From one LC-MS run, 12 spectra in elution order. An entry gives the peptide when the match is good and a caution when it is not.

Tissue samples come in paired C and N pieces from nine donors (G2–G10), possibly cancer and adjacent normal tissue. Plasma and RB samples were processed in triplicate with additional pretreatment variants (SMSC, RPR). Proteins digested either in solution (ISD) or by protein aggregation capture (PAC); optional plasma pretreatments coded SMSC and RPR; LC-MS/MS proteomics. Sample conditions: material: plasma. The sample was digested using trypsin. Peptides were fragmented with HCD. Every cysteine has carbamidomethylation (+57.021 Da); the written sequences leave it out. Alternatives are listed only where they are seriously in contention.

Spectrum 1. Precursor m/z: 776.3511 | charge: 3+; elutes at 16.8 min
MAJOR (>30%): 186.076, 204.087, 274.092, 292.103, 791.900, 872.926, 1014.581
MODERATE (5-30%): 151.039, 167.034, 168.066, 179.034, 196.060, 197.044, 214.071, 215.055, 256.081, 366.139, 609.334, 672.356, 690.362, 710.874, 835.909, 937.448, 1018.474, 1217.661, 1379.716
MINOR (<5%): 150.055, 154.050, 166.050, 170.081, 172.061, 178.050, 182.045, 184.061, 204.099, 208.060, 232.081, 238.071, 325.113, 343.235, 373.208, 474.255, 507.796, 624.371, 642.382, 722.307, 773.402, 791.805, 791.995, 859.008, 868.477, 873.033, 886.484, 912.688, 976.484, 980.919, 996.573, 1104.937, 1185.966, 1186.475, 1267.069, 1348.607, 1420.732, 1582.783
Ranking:
#1 KLTPTTPEK plus O-linked sugar of composition HexNAc2Hex2NeuAc2 (+1312.455 Da), site not determined [probable, 90%]
Observed mass: 2326.031 Da
Marked peaks: oxonium HexNAc-2H2O = 168.066, oxonium HexNAc-H2O = 186.076, oxonium HexNAc = 204.087, oxonium NeuAc-H2O = 274.092, oxonium NeuAc = 292.103, b3+ = 343.235, oxonium HexHexNAc = 366.139, y3+ = 373.208, y4+ = 474.255, Y0++ = 507.796, Y1++ = 609.334, b6-H2O+ = 624.371, b6+ = 642.382, y6+ = 672.356, y7+ = 773.402, b8+ = 868.477, y8+ = 886.484, Y0+ = 1014.581, Y1+ = 1217.661

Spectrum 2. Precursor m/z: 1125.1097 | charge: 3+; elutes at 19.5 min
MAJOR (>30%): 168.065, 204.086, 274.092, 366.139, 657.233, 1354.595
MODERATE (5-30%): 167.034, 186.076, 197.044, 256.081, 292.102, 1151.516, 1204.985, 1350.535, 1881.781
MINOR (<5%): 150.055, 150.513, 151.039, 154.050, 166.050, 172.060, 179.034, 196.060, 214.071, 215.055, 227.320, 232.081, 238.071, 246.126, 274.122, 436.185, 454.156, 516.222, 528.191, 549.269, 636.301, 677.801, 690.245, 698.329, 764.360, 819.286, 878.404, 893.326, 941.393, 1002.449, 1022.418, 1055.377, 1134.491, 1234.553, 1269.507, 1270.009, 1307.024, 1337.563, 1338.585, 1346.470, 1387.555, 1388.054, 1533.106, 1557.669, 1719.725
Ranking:
#1 CINQSICEK with an N-glycan of about 2222 Da, composition not settled [probable, 90%]
Observed mass: 3372.307 Da
Marked peaks: oxonium HexNAc-2H2O = 168.065, oxonium HexNAc-H2O = 186.076, oxonium HexNAc = 204.086, a2+ = 246.126, oxonium NeuAc-H2O = 274.092, b2+ = 274.122, oxonium NeuAc = 292.102, oxonium HexHexNAc = 366.139, y3+ = 436.185, b4+ = 516.222, oxonium Hex2HexNAc = 528.191, y4+ = 549.269, y5+ = 636.301, oxonium HexHexNAcNeuAc = 657.233, Y1++ = 677.801, b6-H2O+ = 698.329, y6+ = 764.360, y7+ = 878.404, Y4++ = 941.393, Y5++ = 1022.418, Y0+ = 1151.516, Y1+ = 1354.595, Y2+ = 1557.669, Y3+ = 1719.725, Y4+ = 1881.781

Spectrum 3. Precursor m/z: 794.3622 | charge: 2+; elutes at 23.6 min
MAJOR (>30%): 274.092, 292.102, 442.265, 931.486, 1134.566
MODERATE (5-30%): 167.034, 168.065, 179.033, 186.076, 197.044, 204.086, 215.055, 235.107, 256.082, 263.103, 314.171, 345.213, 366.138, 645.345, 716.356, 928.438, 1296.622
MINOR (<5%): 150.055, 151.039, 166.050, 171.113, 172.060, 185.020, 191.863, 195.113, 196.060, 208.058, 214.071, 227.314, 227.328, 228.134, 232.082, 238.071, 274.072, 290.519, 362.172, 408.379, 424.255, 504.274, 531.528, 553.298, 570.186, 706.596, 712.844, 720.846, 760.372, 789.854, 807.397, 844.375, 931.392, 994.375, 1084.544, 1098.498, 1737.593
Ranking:
#1 DFVQPPT[+656.2276]K [probable, 90%]
PTMs: O-linked sugar of composition HexNAc1Hex1NeuAc1 on T7; Elemental formula: C68H106N12O31; Mass error: +0.7 ppm; Bonds covered: 4 of 7; Observed mass: 1586.710 Da
Marked peaks: oxonium HexNAc-2H2O = 168.065, oxonium HexNAc-H2O = 186.076, internal PP = 195.113, oxonium HexNAc = 204.086, internal VQ = 228.134, a2+ = 235.107, b2+ = 263.103, oxonium NeuAc-H2O = 274.092, oxonium NeuAc = 292.102, y3+ = 345.213, b3+ = 362.172, oxonium HexHexNAc = 366.138, y4-H2O+ = 424.255, y4+ = 442.265, y5-NH3+ = 553.298, Y0+ = 931.486, Y1+ = 1134.566

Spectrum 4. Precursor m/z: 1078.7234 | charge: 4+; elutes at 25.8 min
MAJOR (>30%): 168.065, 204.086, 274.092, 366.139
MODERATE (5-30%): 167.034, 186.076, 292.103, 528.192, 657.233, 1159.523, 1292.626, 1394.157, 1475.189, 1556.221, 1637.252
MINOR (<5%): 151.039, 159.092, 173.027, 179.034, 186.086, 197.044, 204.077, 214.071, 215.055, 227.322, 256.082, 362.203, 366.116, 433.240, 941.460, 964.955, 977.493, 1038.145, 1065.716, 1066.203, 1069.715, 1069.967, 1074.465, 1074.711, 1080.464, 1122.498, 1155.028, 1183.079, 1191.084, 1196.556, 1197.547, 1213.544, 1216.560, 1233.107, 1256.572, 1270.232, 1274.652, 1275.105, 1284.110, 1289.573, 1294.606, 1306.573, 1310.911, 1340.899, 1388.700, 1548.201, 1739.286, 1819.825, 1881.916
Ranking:
#1 NNATVHEQVGGPSLTSDLQAQSK, glycosylated (about 1931 Da of glycan, composition uncertain) [probable, 90%]
Observed mass: 4310.864 Da
Marked peaks: oxonium HexNAc-2H2O = 168.065, oxonium HexNAc-H2O = 186.076, internal NA = 186.086, oxonium HexNAc = 204.086, y3+ = 362.203, oxonium HexHexNAc = 366.139, y4+ = 433.240, oxonium Hex2HexNAc = 528.192, y18++ = 941.460, y9+ = 977.493, Y0++ = 1191.084, y12+ = 1274.652, Y1++ = 1292.626, y14+ = 1388.700, Y2++ = 1394.157, Y3++ = 1475.189, Y4++ = 1556.221, Y5++ = 1637.252, y18+ = 1881.916

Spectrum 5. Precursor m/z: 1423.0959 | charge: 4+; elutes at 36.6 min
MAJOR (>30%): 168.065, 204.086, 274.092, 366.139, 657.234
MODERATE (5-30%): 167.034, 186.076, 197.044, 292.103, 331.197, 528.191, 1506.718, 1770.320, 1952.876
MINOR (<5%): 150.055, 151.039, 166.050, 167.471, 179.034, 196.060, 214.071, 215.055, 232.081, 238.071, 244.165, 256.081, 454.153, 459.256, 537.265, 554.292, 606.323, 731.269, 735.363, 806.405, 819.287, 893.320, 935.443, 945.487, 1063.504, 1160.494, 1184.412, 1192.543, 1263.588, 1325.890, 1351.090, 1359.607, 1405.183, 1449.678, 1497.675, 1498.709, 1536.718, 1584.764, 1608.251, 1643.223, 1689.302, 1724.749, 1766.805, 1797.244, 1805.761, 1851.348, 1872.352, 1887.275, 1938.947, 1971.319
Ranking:
#1 LPTQNITFQTESSVAEQEAEFQSPK, glycosylated (about 2880 Da of glycan, composition uncertain) [probable, 90%]
Observed mass: 5688.354 Da
Marked peaks: oxonium HexNAc-2H2O = 168.065, oxonium HexNAc-H2O = 186.076, oxonium HexNAc = 204.086, y2+ = 244.165, y3+ = 331.197, oxonium HexHexNAc = 366.139, y4+ = 459.256, oxonium Hex2HexNAc = 528.191, b5-NH3+ = 537.265, b5+ = 554.292, y5+ = 606.323, y6+ = 735.363, y7+ = 806.405, y8+ = 935.443, y9+ = 1063.504, y10+ = 1192.543, y11+ = 1263.588, Y0++ = 1405.183, y13+ = 1449.678, Y1++ = 1506.718, y14+ = 1536.718, Y2++ = 1608.251, y16+ = 1766.805, Y4++ = 1770.320, Y5++ = 1851.348

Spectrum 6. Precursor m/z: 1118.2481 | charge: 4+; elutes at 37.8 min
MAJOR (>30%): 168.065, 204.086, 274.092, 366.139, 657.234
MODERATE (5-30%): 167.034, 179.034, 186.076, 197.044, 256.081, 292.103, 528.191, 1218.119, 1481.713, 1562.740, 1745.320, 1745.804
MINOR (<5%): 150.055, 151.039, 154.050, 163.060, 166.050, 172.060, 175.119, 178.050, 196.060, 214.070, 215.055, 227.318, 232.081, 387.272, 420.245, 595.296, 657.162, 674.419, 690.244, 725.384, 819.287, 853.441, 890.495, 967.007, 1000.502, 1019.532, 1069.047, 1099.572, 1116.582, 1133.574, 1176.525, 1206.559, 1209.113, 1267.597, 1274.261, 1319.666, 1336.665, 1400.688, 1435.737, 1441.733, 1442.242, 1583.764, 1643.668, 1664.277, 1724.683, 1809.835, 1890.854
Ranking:
#1 LDAPTNLQFVNETDSTVLVR carrying about 2238 Da of N-glycan of unsettled composition [probable, 90%]
Observed mass: 4468.963 Da
Marked peaks: oxonium HexNAc-2H2O = 168.065, y1+ = 175.119, oxonium HexNAc-H2O = 186.076, oxonium HexNAc = 204.086, oxonium NeuAc-H2O = 274.092, oxonium NeuAc = 292.103, oxonium HexHexNAc = 366.139, y3+ = 387.272, oxonium Hex2HexNAc = 528.191, oxonium HexHexNAcNeuAc = 657.234, y6+ = 674.419, b7+ = 725.384, b8+ = 853.441, y8+ = 890.495, y17++ = 967.007, b9+ = 1000.502, y9+ = 1019.532, b10+ = 1099.572, Y0++ = 1116.582, y10+ = 1133.574, Y1++ = 1218.119, Y2++ = 1319.666, Y3++ = 1400.688, Y4++ = 1481.713, Y5++ = 1562.740

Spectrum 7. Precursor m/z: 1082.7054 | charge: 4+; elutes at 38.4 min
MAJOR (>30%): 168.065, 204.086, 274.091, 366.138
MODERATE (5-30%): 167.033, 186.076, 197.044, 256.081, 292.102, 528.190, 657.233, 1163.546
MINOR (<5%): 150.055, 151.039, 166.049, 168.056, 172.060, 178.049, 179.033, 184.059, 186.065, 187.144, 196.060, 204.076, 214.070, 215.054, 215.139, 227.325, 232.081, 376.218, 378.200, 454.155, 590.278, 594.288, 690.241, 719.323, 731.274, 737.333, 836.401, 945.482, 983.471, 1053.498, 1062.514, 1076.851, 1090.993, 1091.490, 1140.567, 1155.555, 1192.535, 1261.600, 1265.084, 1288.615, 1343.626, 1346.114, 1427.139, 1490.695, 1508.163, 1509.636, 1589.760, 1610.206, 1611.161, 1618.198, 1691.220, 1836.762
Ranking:
#1 TLYETEVFSTDFSN[+2204.7724]ISAAK [probable, 90%]
PTMs: an N-glycan of composition HexNAc4Hex5NeuAc2 on N14; Elemental formula: C179H279N27O95; Mass error: +2.2 ppm; Bonds covered: 6 of 18; Observed mass: 4326.792 Da
Marked peaks: oxonium HexNAc-2H2O = 168.065, oxonium HexNAc-H2O = 186.076, a2+ = 187.144, oxonium HexNAc = 204.086, b2+ = 215.139, oxonium NeuAc-H2O = 274.091, oxonium NeuAc = 292.102, oxonium HexHexNAc = 366.138, y4+ = 376.218, b3+ = 378.200, oxonium Hex2HexNAc = 528.190, b5-H2O+ = 590.278, oxonium HexHexNAcNeuAc = 657.233, b6-H2O+ = 719.323, b6+ = 737.333, b7+ = 836.401, b8+ = 983.471, Y1++ = 1163.546, Y2++ = 1265.084, Y3++ = 1346.114, Y4++ = 1427.139, Y5++ = 1508.163

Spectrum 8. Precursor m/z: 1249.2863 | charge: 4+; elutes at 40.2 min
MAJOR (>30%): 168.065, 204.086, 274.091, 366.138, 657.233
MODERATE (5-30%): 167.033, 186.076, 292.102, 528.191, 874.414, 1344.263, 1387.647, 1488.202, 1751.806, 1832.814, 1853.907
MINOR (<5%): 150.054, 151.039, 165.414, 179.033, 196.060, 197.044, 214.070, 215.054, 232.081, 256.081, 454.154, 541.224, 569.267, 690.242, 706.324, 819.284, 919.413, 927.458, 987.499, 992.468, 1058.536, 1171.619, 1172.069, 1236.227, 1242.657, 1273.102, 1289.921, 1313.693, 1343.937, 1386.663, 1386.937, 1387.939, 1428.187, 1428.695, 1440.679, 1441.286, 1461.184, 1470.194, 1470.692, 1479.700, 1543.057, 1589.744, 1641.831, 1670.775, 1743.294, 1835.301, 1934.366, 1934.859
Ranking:
#1 NISDGFDGIPDNVDAALALPAHSYSGR carrying about 2222 Da of N-glycan of unsettled composition [probable, 90%]
Observed mass: 4993.116 Da
Marked peaks: oxonium HexNAc-2H2O = 168.065, oxonium HexNAc-H2O = 186.076, oxonium HexNAc = 204.086, oxonium NeuAc-H2O = 274.091, oxonium NeuAc = 292.102, oxonium HexHexNAc = 366.138, oxonium Hex2HexNAc = 528.191, internal PDNVD = 541.224, y5+ = 569.267, oxonium HexHexNAcNeuAc = 657.233, y6+ = 706.324, y8+ = 874.414, b9+ = 919.413, y18++ = 927.458, y9+ = 987.499, Y1+++ = 992.468, y10+ = 1058.536, y11+ = 1171.619, y23++ = 1172.069, y12+ = 1242.657, y25++ = 1273.102, y13+ = 1313.693, Y0++ = 1386.663, Y1++ = 1488.202, Y2++ = 1589.744, y16+ = 1641.831, Y3++ = 1670.775, Y4++ = 1751.806, Y5++ = 1832.814, y18+ = 1853.907

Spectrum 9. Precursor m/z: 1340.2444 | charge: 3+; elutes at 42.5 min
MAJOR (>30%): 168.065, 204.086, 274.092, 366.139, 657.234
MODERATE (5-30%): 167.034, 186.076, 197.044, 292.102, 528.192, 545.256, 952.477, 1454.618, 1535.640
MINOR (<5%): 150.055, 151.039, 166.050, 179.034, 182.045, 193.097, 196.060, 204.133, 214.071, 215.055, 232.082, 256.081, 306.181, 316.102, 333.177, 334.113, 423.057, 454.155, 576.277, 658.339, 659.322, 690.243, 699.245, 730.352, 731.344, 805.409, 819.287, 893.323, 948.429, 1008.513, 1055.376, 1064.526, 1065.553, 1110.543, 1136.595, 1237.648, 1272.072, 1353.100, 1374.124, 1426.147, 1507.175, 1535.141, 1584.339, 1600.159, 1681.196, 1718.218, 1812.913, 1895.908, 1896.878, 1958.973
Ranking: no confident match
Observed mass: 4017.711 Da

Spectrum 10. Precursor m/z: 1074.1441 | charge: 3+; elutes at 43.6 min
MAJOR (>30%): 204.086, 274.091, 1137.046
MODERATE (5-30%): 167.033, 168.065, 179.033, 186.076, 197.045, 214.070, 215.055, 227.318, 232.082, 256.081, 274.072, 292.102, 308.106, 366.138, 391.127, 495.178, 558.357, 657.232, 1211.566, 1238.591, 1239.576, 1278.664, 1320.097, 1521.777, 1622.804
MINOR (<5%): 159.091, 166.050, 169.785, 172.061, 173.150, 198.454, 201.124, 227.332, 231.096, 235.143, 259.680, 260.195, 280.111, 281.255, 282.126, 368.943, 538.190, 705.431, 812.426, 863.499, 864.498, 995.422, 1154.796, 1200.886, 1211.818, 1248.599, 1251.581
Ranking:
#1 TECFITGWGETQGTFGAGLLK + O-linked sugar of composition HexNAc1Hex1NeuAc2 (+947.323 Da) (site open) [probable, 90%]
Observed mass: 3219.410 Da
Marked peaks: imm(W) = 159.091, oxonium HexNAc-2H2O = 168.065, oxonium HexNAc-H2O = 186.076, oxonium HexNAc = 204.086, b2+ = 231.096, y2+ = 260.195, oxonium NeuAc-H2O = 274.091, internal CF-CO = 280.111, oxonium NeuAc = 292.102, internal CF = 308.106, oxonium HexHexNAc = 366.138, b3+ = 391.127, b4+ = 538.190, y6+ = 558.357, oxonium HexHexNAcNeuAc = 657.232, y7+ = 705.431, y9+ = 863.499, y9+ iso1 = 864.498, b8+ = 995.422, Y0++ = 1137.046, Y1++ = 1238.591, y13+ = 1278.664, y15+ = 1521.777, y16+ = 1622.804

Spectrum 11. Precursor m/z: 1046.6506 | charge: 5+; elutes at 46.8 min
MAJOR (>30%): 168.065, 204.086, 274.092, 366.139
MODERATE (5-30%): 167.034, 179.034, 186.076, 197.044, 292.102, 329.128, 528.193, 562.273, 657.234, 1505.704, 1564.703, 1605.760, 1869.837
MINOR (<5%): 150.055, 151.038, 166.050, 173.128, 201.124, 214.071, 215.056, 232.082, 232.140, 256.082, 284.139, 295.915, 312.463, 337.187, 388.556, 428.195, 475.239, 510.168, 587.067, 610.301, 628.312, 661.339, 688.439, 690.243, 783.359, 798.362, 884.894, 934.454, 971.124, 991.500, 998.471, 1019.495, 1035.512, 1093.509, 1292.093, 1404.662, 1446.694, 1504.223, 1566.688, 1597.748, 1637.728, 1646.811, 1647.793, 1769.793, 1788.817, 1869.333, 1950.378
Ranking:
#1 SIPACVPWSPYLFQPNDTCIVSGWGR plus an N-glycan near 2222 Da; its composition is open [probable, 90%]
Observed mass: 5228.217 Da
Marked peaks: oxonium HexNAc-2H2O = 168.065, a2+ = 173.128, oxonium HexNAc-H2O = 186.076, b2+ = 201.124, oxonium HexNAc = 204.086, y2+ = 232.140, oxonium NeuAc-H2O = 274.092, internal PW = 284.139, oxonium NeuAc = 292.102, internal PAC = 329.128, oxonium HexHexNAc = 366.139, internal PACV = 428.195, y4+ = 475.239, oxonium Hex2HexNAc = 528.193, y5+ = 562.273, b6-H2O+ = 610.301, b6+ = 628.312, oxonium HexHexNAcNeuAc = 657.234, y6+ = 661.339, y8+ = 934.454, b9+ = 998.471, y9+ = 1035.512, Y0++ = 1504.223, Y1++ = 1605.760, b14+ = 1646.811, Y4++ = 1869.333, Y4++ iso1 = 1869.837, Y5++ = 1950.378

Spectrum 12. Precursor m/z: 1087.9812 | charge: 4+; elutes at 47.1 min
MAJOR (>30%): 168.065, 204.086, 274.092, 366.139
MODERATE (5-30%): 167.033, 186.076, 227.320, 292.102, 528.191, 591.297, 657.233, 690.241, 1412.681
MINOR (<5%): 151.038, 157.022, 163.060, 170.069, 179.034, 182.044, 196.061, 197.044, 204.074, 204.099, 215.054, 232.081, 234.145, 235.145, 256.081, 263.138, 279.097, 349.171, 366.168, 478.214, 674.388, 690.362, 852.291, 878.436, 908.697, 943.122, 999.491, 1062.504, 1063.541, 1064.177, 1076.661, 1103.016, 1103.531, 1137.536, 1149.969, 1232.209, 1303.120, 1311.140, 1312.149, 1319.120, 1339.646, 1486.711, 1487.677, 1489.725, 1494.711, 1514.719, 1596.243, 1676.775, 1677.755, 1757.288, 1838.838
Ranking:
#1 VYLQGLIDCYLFGNSSTVLEDSK plus an N-glycan near 1728 Da; its composition is open [probable, 90%]
Observed mass: 4347.896 Da
Marked peaks: oxonium HexNAc-2H2O = 168.065, oxonium HexNAc-H2O = 186.076, oxonium HexNAc = 204.086, y2+ = 234.145, a2+ = 235.145, b2+ = 263.138, y3+ = 349.171, oxonium HexHexNAc = 366.139, y4+ = 478.214, oxonium Hex2HexNAc = 528.191, y5+ = 591.297, b6+ = 674.388, y6+ = 690.362, y8+ = 878.436, y10-NH3+ = 1062.504, Y0++ = 1311.140, Y1++ = 1412.681, Y5++ = 1757.288